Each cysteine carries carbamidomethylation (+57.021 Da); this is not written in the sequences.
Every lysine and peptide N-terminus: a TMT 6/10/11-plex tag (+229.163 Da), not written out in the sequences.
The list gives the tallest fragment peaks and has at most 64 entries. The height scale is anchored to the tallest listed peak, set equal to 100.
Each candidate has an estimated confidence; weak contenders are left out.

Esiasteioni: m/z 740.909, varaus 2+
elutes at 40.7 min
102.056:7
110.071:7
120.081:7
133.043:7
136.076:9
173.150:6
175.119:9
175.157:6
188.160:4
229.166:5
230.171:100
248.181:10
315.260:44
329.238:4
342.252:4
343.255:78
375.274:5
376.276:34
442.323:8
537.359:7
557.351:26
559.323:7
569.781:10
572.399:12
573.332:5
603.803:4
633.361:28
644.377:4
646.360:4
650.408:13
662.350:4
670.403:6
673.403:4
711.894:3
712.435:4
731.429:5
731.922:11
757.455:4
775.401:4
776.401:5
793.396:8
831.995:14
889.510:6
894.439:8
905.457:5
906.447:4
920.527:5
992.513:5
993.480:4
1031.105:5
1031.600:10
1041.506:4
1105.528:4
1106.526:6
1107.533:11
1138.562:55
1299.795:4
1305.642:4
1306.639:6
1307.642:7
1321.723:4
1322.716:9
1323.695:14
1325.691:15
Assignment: IPFTCPCK
Probability correct: 0.99
Mods: only the fixed ones
Chemical formula: C61[13C]8H111N13[15N]2O16S2
Theoretical neutral mass: 1479.7984 Da
Intensity explained: 52%
Cleavages seen: 6 of 7
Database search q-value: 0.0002
Precursor neutral mass: 1479.803 Da
Order taken from the database: P6-C7
Assignments:
120.081 imm. F
133.043 imm. C(cam)
230.171 whole tag
315.260 a1
343.255 b1
376.276 y1
569.781 y7++
633.361 y3
793.396 y4
894.439 y5
1041.506 y6
1138.562 y7

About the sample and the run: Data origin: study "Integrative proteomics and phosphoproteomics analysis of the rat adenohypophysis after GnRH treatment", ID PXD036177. Sample origin: Rattus norvegicus. Conditions of this sample: material: adenohypophysis; multiplexed conditions: negative control and GnRH (gonadorelin) treated. Proteins were cut into peptides with trypsin. The spectra come from Q Exactive HF, and fragmentation was by HCD.